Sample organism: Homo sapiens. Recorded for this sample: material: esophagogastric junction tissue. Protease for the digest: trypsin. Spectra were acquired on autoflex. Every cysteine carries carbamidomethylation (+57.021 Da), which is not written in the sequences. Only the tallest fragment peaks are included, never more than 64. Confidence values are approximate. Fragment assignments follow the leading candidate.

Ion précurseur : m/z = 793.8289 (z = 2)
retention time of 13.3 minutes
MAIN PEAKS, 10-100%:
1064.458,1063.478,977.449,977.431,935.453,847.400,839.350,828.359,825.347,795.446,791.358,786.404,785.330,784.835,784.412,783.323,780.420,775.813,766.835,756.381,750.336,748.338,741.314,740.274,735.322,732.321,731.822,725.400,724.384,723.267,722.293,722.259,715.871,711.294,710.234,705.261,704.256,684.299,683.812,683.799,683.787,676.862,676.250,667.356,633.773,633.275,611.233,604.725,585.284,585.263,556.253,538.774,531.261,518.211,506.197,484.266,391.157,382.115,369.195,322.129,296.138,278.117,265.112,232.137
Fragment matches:
232.137 → y2
369.195 → y3
585.284 → y5
748.338 → y6
847.400 → y7
1063.478 → y9
633.275 → y11(2+)
683.799 → y12(2+)
611.233 → b6
740.274 → b7
839.350 → b8
391.157 → b4-H2O
506.197 → b5-H2O
722.259 → b7-H2O
784.835 → prec-H2O(2+)
785.330 → prec-NH3(2+)
684.299 → y12(2+) iso1
Top candidate: GYTSDSEVYTDHGR - 99%
Modifications: none
Theoretical neutral mass: 1585.6645 Da
Precursor mass error: -13.4 ppm
Intensity explained: 37%
Bonds covered: 9 of 13
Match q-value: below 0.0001
Protein match: Golgi-specific brefeldin A-resistance guanine nucleotide exchange factor 1 (GBF1, Q92538)
Residues: 1316-1329
Organism: Homo sapiens
Order taken from the database: G1-Y2, S4-D5, T10-D11, G13-R14